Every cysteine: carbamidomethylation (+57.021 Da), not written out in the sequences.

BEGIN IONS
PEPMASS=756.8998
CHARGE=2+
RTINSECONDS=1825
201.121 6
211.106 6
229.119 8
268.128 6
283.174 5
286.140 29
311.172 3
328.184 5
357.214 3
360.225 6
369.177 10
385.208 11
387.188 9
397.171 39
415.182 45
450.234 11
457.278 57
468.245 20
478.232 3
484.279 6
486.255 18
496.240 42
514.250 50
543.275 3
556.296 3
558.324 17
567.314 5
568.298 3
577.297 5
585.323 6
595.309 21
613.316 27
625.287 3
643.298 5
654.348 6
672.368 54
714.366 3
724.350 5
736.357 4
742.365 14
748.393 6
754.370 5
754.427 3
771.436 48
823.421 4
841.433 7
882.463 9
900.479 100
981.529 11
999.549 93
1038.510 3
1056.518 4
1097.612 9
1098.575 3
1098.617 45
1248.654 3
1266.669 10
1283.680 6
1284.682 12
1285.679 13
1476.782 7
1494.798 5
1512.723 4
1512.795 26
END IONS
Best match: EVGEVVEVNTPGGVK (confident)
Mods: none | Monoisotopic mass: 1511.7831 Da | Mass error: +1.3 ppm | Matched intensity: 86% | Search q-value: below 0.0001 | From protein: Transcription elongation factor GreA (greA, B8H1V7) | Neutral mass: 1511.785 Da | Order not shown by the fragments: E1-V2, G12-K15
Annotated peaks:
- 201.121: a2
- 211.106: b2-H2O
- 229.119: b2
- 268.128: b3-H2O
- 286.140: b3
- 311.172: int(PGGV)
- 360.225: y4
- 385.208: int(VGEV)
- 387.188: a4
- 397.171: b4-H2O
- 415.182: b4
- 457.278: y5
- 486.255: a5
- 496.240: b5-H2O
- 514.250: b5
- 558.324: y6
- 585.323: a6
- 595.309: b6-H2O
- 613.316: b6
- 672.368: y7
- 714.366: a7
- 724.350: b7-H2O
- 742.365: b7
- 748.393: p-NH3++
- 771.436: y8
- 823.421: b8-H2O
- 841.433: b8
- 882.463: y9-H2O
- 900.479: y9
- 981.529: y10-H2O
- 999.549: y10
- 1038.510: b10-H2O
- 1056.518: b10
- 1098.617: y11
- 1266.669: y13-H2O
- 1284.682: y13
- 1285.679: y13 iso1
- 1512.795: p

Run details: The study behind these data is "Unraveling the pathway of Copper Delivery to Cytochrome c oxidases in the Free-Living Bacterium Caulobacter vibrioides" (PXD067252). The sample comes from Caulobacter vibrioides NA1000. Proteins were cut into peptides with trypsin. Instrument: timsTOF Pro.